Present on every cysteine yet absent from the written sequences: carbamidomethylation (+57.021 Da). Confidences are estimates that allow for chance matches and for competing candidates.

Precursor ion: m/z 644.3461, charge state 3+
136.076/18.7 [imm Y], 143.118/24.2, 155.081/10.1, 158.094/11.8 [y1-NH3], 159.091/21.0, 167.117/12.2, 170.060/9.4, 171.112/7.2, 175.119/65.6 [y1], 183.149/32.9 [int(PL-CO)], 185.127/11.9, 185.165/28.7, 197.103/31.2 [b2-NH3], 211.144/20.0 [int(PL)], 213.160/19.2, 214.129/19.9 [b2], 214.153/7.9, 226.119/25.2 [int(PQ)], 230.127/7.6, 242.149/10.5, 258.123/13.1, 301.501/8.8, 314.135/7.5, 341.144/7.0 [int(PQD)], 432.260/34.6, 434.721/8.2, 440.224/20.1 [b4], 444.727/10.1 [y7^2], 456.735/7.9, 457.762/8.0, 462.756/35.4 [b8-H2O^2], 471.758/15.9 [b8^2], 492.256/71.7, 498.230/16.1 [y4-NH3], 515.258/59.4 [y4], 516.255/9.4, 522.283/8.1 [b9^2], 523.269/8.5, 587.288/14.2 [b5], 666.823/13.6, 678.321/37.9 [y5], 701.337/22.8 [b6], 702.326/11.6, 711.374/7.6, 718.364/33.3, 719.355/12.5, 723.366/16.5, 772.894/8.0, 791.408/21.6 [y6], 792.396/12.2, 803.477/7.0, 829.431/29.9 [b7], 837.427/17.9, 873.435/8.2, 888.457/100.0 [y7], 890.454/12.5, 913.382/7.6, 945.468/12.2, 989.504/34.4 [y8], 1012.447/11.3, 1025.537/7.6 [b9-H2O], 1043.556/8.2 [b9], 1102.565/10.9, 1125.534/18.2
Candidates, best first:
1) GRPEFNKLTPLYPQDR, high, 99%
PTMs: none | Formula: C87H135N25O25 | Error: +5.4 ppm | Cleavages seen: 11 of 15 | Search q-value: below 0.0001 | From protein: Transcription termination factor Rho (rho, A0ABY6IBZ3) | Taxon: Streptomyces peucetius

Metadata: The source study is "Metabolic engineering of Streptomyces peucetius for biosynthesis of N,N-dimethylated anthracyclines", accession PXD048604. Organism of origin: Streptomyces peucetius subsp. caesius. Protease: trypsin. Peptides were fragmented with HCD and the spectra were recorded on Q Exactive HF.